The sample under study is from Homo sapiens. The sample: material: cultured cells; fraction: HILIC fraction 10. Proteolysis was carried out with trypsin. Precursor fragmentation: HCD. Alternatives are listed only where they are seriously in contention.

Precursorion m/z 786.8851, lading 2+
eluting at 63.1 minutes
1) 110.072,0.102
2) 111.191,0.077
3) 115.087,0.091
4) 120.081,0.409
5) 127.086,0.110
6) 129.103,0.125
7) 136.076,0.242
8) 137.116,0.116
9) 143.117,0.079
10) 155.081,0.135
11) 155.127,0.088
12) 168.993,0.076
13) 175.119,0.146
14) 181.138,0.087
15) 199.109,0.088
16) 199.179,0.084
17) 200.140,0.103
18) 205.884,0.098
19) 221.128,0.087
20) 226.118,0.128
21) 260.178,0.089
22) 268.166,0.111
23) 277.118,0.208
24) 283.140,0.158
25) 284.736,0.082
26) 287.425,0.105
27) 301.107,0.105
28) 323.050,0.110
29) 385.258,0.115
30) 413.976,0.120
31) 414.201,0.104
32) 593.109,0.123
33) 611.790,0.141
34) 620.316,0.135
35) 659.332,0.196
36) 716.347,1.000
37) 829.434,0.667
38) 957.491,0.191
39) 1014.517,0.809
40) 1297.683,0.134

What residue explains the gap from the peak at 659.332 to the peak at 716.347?
A residue mass of 57.021, that of glycine (G), matches the observed gap of 57.015.

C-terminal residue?
R = arginine.

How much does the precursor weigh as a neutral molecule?
Take the m/z, subtract 1.00728, multiply what remains by 2, and you get 1571.756 Da.

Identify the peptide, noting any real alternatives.
  FEGPQGQLGGGC[Carbamidomethyl]PLR: 99%

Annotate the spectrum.
immonium F (120.081), GP-CO internal (127.086), GP internal (155.081), y1 (175.119), PQ internal (226.118), b2 (277.118), GPQ internal (283.140), y3 (385.258), y12++ (620.316), y6 (659.332), y7 (716.347), y8 (829.434), y9 (957.491), y10 (1014.517)

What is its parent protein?
Pre-mRNA cleavage complex 2 protein Pcf11 (PCF11, O94913), residues 806 to 820.

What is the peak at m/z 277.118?
It is b2 at m/z 277.118: the first 2 residues (FE), charge 1+.